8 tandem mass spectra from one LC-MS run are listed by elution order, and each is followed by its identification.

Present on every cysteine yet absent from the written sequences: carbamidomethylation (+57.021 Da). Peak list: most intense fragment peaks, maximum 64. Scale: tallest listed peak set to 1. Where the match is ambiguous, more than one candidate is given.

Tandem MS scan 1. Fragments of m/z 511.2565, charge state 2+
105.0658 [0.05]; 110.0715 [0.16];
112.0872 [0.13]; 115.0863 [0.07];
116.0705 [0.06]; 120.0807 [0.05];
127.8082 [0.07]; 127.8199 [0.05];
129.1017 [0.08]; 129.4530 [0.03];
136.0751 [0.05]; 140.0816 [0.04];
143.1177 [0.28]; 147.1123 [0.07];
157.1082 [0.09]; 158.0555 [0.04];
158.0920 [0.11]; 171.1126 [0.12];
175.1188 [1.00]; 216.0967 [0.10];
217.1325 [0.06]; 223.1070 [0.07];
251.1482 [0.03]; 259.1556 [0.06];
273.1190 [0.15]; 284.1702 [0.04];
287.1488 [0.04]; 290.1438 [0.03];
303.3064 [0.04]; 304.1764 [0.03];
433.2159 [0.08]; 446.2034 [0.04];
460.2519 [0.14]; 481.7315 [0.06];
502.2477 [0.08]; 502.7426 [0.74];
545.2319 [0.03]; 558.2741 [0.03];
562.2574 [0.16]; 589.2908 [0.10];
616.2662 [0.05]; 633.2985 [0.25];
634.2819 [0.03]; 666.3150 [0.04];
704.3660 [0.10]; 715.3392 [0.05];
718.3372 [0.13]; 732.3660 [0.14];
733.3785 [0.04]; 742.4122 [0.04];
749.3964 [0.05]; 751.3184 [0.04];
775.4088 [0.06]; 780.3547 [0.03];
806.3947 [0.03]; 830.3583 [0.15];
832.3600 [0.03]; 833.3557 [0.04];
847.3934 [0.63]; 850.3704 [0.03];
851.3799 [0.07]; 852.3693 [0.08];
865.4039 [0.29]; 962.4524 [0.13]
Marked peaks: 175.1188 (y1) | 290.1438 (y2) | 460.2519 (y4) | 589.2908 (y5) | 718.3372 (y6) | 865.4039 (y7) | 304.1764 (b2) | 433.2159 (b3) | 562.2574 (b4) | 633.2985 (b5) | 732.3660 (b6) | 847.3934 (b7) | 157.1082 (y1-H2O) | 158.0920 (y1-NH3) | 273.1190 (y2-NH3) | 287.1488 (b2-NH3) | 545.2319 (b4-NH3) | 616.2662 (b5-NH3) | 715.3392 (b6-NH3) | 830.3583 (b7-NH3) | 502.2477 (prec-H2O^2+) | 502.7426 (prec-NH3^2+) | 143.1177 (int AV-CO) | 171.1126 (int AV) | 112.0872 (R-NH3 immonium) | 120.0807 (F immonium)
Interpretation: RFEEAVDR
Reliability: 99%
Not ruled out: none close
Modified residues: none
Molecular formula: C43H68N14O15
Theoretical neutral mass: 1020.4989 Da
Stretches of unproven order: none

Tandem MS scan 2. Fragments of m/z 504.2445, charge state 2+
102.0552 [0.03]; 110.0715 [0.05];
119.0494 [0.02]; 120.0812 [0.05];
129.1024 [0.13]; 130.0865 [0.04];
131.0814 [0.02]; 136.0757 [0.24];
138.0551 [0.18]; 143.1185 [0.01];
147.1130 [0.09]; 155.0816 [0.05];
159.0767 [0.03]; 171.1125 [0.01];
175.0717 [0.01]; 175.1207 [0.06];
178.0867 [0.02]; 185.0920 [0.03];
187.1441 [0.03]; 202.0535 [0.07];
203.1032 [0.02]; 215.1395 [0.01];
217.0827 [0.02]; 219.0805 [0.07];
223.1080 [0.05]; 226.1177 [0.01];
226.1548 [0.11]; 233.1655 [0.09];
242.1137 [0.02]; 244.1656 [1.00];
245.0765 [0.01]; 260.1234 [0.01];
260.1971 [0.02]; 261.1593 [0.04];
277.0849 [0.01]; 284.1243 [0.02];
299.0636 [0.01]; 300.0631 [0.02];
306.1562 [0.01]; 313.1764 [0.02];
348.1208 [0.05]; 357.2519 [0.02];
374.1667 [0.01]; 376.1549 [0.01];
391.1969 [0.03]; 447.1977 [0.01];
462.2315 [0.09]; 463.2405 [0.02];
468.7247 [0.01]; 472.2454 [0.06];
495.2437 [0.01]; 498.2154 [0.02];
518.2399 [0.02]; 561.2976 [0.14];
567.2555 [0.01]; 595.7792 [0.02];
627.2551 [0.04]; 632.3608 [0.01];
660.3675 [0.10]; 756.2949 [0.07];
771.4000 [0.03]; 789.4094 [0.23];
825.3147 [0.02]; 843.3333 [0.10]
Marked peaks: 175.1207 (y1) | 391.1969 (y3) | 462.2315 (y4) | 561.2976 (y5) | 660.3675 (y6) | 789.4094 (y7) | 468.7247 (y8^2+) | 219.0805 (b2) | 348.1208 (b3) | 447.1977 (b4) | 374.1667 (y3-NH3) | 223.1080 (y4-NH3^2+) | 771.4000 (y7-H2O) | 155.0816 (b2-CH4SO) | 284.1243 (b3-CH4SO) | 472.2454 (prec-CH4SO^2+) | 495.2437 (prec-H2O^2+) | 376.1549 (int M(+15.99)EV) | 102.0552 (E immonium)
Interpretation: AM(+15.99)EVVASER
Reliability: 99%
Not ruled out: none close
Modified residues: oxidation on M2
Molecular formula: C40H70N12O16S
Theoretical neutral mass: 1006.4753 Da
Stretches of unproven order: S7-E8
Further peaks fit a co-eluting peptide: YSEECYR [z=2] - 498.2154 (y3) | 627.2551 (y4) | 756.2949 (y5) | 843.3333 (y6)

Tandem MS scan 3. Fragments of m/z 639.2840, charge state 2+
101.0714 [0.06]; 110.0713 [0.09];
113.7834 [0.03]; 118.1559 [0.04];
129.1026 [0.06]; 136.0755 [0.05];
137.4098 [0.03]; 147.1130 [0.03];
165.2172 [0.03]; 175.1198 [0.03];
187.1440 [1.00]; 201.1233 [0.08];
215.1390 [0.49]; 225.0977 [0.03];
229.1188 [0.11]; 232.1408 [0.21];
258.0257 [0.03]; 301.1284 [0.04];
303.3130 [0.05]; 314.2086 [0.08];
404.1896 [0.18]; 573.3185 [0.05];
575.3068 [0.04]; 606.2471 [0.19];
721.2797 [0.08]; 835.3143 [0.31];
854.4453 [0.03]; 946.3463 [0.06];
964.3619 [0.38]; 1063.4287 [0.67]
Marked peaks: 175.1198 (y1) | 232.1408 (y2) | 404.1896 (y4) | 606.2471 (y6) | 721.2797 (y7) | 835.3143 (y8) | 964.3619 (y9) | 1063.4287 (y10) | 215.1390 (b2) | 314.2086 (b3) | 946.3463 (y9-H2O) | 187.1440 (a2) | 201.1233 (int VE-CO) | 229.1188 (int VE)
Interpretation: TIVENDSDGDGR
Reliability: 99%
Not ruled out: none close
Modified residues: none
Molecular formula: C49H80N16O24
Theoretical neutral mass: 1276.5531 Da
Stretches of unproven order: T1-I2, S7-D8, G9-D10

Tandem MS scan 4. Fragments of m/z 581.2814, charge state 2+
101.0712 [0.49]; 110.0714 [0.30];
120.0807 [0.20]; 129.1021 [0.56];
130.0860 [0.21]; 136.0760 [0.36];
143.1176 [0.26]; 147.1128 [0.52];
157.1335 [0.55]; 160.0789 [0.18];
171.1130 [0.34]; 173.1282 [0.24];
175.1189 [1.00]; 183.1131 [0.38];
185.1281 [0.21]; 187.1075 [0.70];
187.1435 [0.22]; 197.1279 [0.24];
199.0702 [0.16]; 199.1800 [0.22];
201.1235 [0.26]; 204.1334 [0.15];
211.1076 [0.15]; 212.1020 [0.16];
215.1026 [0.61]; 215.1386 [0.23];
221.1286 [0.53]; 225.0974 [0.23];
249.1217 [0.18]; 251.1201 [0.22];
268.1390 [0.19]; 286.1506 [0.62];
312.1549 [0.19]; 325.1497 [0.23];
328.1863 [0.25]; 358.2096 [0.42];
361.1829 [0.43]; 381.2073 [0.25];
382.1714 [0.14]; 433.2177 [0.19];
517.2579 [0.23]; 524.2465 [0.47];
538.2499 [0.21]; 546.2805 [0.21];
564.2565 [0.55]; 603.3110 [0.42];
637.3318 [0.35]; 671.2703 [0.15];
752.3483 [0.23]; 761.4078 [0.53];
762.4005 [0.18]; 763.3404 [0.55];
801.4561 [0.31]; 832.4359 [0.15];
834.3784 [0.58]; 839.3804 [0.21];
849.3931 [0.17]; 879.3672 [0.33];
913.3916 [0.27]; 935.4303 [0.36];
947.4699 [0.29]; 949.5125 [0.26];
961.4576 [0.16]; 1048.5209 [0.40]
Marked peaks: 147.1128 (y1) | 204.1334 (y2) | 546.2805 (y6) | 603.3110 (y7) | 763.3404 (y8) | 382.1714 (y8^2+) | 834.3784 (y9) | 947.4699 (y10) | 215.1026 (b2) | 328.1863 (b3) | 129.1021 (y1-H2O) | 130.0860 (y1-NH3) | 381.2073 (b4-H2O) | 187.1075 (a2)
Interpretation: DVLACGPTGSGK
Reliability: 99%
Not ruled out: none close
Modified residues: only the fixed ones
Molecular formula: C47H80N14O18S
Theoretical neutral mass: 1160.5496 Da
Stretches of unproven order: D1-V2, P7-S10

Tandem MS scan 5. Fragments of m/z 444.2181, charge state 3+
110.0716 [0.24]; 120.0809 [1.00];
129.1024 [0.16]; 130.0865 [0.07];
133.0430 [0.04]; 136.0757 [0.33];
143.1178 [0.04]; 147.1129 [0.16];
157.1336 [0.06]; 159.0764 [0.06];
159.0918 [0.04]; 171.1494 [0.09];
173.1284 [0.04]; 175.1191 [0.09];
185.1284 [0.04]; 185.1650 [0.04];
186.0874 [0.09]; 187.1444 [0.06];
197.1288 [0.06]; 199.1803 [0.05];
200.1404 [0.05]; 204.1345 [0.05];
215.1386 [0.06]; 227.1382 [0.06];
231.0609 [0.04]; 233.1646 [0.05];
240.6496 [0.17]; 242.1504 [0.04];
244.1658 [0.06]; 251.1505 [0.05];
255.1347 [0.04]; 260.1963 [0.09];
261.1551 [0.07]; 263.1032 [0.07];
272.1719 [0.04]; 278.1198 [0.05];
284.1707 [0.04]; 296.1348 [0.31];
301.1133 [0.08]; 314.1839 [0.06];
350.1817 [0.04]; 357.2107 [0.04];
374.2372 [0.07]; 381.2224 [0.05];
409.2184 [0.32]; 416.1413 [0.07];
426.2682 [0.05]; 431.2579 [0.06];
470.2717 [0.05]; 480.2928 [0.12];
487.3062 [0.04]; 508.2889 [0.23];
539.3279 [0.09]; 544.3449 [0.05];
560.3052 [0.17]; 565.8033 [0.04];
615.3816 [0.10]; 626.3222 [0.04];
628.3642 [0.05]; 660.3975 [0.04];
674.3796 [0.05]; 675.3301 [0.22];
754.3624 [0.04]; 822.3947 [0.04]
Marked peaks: 147.1129 (y1) | 284.1707 (y2) | 480.2928 (y4) | 240.6496 (y4^2+) | 754.3624 (y6) | 129.1024 (y1-H2O) | 130.0865 (y1-NH3) | 110.0716 (H immonium) | 133.0430 (C(cam) immonium) | 136.0757 (Y immonium) | 159.0918 (W immonium)
Interpretation: YNWICNPVHK
Reliability: 90%
Not ruled out: none close
Modified residues: only the fixed ones
Molecular formula: C61H87N17O15S
Theoretical neutral mass: 1329.6288 Da
Stretches of unproven order: Y1-I4, C5-N6, P7-V8

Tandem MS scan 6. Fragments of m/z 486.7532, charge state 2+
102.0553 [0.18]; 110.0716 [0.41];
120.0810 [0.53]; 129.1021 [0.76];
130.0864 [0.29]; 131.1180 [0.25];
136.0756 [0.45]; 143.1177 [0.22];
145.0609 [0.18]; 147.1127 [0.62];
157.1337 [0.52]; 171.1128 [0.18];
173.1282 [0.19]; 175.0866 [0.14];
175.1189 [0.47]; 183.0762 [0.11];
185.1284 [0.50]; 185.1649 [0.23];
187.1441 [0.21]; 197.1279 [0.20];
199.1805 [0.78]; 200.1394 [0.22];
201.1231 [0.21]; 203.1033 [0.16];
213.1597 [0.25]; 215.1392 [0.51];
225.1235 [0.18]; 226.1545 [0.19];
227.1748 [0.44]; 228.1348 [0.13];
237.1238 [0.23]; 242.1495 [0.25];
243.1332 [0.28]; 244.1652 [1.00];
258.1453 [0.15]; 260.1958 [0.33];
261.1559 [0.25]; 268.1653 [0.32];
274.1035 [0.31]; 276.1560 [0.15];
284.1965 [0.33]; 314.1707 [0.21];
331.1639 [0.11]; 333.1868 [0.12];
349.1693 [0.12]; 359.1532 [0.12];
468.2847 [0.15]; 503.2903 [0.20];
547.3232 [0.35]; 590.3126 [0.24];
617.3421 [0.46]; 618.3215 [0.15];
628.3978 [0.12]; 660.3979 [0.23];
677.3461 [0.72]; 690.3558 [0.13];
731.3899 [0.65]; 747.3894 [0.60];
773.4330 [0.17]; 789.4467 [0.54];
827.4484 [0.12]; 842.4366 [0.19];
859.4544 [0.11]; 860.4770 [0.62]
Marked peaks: 147.1127 (y1) | 261.1559 (y2) | 590.3126 (y5) | 677.3461 (y6) | 183.0762 (b2) | 129.1021 (y1-H2O) | 130.0864 (y1-NH3) | 268.1653 (a3) | 102.0553 (E immonium)
Interpretation: (-17.03)-QAISSELNK
Reliability: 90%
Not ruled out: none close
Modified residues: cyclisation to pyroglutamate on the N-terminus
Molecular formula: C41H69N11O16
Theoretical neutral mass: 971.4924 Da
Stretches of unproven order: Q1-A2, S5-L7

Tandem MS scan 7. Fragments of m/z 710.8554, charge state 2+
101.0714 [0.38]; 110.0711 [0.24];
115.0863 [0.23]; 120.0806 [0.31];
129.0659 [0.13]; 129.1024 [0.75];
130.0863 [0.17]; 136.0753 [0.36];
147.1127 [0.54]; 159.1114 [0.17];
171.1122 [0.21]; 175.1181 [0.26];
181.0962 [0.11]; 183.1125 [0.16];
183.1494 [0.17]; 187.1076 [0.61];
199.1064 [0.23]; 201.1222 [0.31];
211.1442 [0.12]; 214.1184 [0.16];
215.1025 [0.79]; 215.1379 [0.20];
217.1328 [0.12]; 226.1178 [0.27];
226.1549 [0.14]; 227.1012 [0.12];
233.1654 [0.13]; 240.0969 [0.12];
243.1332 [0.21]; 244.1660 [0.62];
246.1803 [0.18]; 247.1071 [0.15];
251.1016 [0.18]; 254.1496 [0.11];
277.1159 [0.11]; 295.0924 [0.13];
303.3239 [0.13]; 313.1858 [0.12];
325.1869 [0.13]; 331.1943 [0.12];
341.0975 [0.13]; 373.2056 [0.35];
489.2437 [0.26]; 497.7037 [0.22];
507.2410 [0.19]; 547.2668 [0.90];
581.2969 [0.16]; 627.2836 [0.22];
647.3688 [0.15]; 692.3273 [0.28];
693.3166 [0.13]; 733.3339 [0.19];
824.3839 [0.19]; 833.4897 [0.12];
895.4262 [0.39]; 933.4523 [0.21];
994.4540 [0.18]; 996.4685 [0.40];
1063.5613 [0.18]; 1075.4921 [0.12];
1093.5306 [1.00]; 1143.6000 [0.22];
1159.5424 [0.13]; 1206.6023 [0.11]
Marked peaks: 147.1127 (y1) | 824.3839 (y7) | 895.4262 (y8) | 996.4685 (y9) | 1093.5306 (y10) | 547.2668 (y10^2+) | 1206.6023 (y11) | 215.1025 (b2) | 129.1024 (y1-H2O) | 130.0863 (y1-NH3) | 692.3273 (y6-H2O) | 693.3166 (y6-NH3) | 187.1076 (a2) | 120.0806 (F immonium)
Interpretation: DVLPTANTNNFSK
Reliability: 99%
Not ruled out: none close
Modified residues: none
Molecular formula: C61H97N17O22
Theoretical neutral mass: 1419.6994 Da
Stretches of unproven order: D1-V2, N7-S12

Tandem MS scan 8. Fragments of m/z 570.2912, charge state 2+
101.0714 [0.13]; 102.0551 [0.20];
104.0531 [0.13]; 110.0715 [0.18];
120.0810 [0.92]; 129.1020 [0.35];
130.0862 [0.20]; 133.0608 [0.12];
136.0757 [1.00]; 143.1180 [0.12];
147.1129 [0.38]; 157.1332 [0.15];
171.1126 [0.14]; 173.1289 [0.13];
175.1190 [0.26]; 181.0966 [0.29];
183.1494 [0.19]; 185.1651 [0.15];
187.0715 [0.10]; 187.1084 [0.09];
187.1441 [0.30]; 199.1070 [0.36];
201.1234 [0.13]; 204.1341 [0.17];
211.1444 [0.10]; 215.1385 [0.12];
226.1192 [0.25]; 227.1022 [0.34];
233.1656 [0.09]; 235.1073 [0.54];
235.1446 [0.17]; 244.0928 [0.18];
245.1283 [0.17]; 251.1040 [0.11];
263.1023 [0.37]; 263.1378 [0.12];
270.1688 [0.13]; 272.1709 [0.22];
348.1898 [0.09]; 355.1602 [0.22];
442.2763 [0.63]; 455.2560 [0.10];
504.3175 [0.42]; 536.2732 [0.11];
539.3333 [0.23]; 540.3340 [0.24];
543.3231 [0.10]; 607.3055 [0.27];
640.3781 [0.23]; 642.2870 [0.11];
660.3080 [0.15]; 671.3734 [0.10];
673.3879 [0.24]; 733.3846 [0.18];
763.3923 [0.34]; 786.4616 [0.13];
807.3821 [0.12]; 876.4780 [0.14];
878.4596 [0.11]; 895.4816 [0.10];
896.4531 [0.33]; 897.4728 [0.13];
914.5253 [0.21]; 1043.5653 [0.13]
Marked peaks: 147.1129 (y1) | 504.3175 (y4) | 733.3846 (y6) | 896.4531 (y7) | 129.1020 (y1-H2O) | 130.0862 (y1-NH3) | 226.1192 (b3-H2O) | 120.0810 (F immonium) | 136.0757 (Y immonium)
Interpretation: GSVYNDPFIK
Reliability: 90%
Not ruled out: none close
Modified residues: none
Molecular formula: C53H78N12O16
Theoretical neutral mass: 1138.5659 Da
Stretches of unproven order: G1-V3, N5-D6, P7-I9

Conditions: The proteins underwent trypsin digestion. Fragment ions were generated by HCD.